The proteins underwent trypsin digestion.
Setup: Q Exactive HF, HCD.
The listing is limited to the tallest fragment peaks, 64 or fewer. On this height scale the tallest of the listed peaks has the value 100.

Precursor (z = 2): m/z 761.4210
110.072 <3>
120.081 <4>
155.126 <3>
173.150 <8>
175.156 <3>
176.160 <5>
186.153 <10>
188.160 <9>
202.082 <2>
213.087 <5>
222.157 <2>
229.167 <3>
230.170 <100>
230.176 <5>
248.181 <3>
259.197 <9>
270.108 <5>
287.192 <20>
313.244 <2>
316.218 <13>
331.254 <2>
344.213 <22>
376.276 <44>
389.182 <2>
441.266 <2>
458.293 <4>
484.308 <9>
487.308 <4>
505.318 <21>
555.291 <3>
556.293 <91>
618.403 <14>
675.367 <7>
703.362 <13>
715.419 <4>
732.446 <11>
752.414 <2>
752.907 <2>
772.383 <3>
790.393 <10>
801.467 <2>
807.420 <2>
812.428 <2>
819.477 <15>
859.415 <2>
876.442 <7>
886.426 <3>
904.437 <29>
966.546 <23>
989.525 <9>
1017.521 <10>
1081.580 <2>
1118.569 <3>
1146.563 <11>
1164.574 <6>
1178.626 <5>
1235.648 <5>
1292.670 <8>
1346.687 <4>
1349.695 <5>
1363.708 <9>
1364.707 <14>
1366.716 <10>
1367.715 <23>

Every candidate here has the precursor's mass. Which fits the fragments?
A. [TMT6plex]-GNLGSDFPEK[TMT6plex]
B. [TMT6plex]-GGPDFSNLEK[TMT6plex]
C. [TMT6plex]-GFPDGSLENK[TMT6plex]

Answer: B
Matched b and y ions per candidate: 6 for A, 18 for B and 8 for C.

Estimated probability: 0.99
What each peak is: 120.081 immonium F | 202.082 internal SN | 213.087 internal PD | 230.170 tag ion | 259.197 a(1)+ | 270.108 internal GPD | 287.192 b(1)+ | 316.218 a(2)+ | 344.213 b(2)+ | 376.276 y(1)+ | 441.266 b(3)+ | 487.308 y(2)-H2O+ | 505.318 y(2)+ | 556.293 b(4)+ | 618.403 y(3)+ | 675.367 a(5)+ | 703.362 b(5)+ | 715.419 y(4)-NH3+ | 732.446 y(4)+ | 752.414 precursor-H2O++ | 752.907 precursor-NH3++ | 772.383 b(6)-H2O+ | 790.393 b(6)+ | 801.467 y(5)-H2O+ | 819.477 y(5)+ | 876.442 a(7)+ | 886.426 b(7)-H2O+ | 904.437 b(7)+ | 966.546 y(6)+ | 989.525 a(8)+ | 1017.521 b(8)+ | 1081.580 y(7)+ | 1118.569 a(9)+ | 1146.563 b(9)+ | 1178.626 y(8)+ | 1235.648 y(9)+